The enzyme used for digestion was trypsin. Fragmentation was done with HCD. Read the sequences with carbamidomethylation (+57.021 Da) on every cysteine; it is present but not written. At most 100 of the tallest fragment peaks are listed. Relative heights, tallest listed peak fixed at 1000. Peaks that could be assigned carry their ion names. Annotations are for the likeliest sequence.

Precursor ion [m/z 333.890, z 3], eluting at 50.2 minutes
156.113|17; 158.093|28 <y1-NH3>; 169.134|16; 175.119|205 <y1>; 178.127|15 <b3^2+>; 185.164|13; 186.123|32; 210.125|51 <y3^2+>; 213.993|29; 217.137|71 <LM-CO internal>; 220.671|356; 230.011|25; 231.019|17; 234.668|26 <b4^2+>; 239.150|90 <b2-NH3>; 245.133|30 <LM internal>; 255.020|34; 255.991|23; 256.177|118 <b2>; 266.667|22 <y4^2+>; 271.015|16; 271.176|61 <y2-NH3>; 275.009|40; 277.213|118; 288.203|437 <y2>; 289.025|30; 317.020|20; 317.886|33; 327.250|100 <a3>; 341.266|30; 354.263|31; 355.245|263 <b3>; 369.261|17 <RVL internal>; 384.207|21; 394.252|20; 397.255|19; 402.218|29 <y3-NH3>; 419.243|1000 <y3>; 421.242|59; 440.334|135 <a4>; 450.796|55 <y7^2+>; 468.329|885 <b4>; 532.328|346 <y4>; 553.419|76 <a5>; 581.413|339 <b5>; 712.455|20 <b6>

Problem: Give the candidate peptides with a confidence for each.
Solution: VRVLLMLR
Confidence: probable
Not ruled out: none close

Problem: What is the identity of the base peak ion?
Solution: m/z 419.243 is y3: the last 3 residues (MLR), charge 1+.